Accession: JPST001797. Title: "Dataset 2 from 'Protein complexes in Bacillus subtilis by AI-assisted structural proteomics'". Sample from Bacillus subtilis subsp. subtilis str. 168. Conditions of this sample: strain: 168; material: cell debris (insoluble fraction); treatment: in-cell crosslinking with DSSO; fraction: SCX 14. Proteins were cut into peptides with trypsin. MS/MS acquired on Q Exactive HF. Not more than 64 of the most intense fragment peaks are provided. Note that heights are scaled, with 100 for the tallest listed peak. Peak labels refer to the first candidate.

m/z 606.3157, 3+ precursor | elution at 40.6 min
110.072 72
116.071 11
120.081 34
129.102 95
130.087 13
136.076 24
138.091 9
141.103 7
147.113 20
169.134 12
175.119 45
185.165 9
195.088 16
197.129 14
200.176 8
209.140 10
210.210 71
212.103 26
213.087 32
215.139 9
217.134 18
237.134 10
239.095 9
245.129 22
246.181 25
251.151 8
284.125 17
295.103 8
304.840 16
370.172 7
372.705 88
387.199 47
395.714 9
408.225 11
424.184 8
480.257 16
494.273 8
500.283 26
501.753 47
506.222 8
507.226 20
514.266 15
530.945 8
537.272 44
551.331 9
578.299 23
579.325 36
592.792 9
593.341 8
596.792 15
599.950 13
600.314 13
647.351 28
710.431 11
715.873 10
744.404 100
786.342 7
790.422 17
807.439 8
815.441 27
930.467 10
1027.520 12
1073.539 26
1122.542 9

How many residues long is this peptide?
Residue count: 16.

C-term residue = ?
Arginine (R).

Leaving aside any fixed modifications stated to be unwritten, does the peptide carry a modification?
The answer is no.

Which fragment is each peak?
y1 +R (175.119) | y3 +PD (387.199) | y4 +L (500.283) | y5 +F (647.351) | y6 +P (744.404) | y6++ (372.705) | y7 +A (815.441) | y7++ (408.225) | y8 +D (930.467) | y9 +P (1027.520) | y9++ (514.266) | b5 (579.325) | b7 +PN (790.422) | b7++ (395.714) | b9++ +PD (501.753) | b10 +A (1073.539) | b10++ (537.272) | b13++ +PFL (715.873) | y3-NH3 (370.172) | a5 (551.331) | parent-H2O+++ (600.314) | internal-PN (212.103) | internal-PD (213.087) | internal-PF-CO (217.134) | internal-PF (245.129) | internal-HL (251.151) | internal-PDA (284.125) | internal-PNPD (424.184) | Imm-H (110.072) | Imm-F (120.081)

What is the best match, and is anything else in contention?
AKEHLPNPDAPFLPDR
Match probability: 0.99

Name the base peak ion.
Ion: y6. m/z: 744.404. Corresponds to the last 6 residues (PFLPDR), charge 1+.

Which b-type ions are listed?
b5, b7, b9, b10 and b13.

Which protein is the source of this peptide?
6-phospho-beta-glucosidase GmuD (gmuD, O05508), residues 308 to 323.

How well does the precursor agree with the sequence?
Theoretical m/z 606.3162; mass error -0.8 ppm.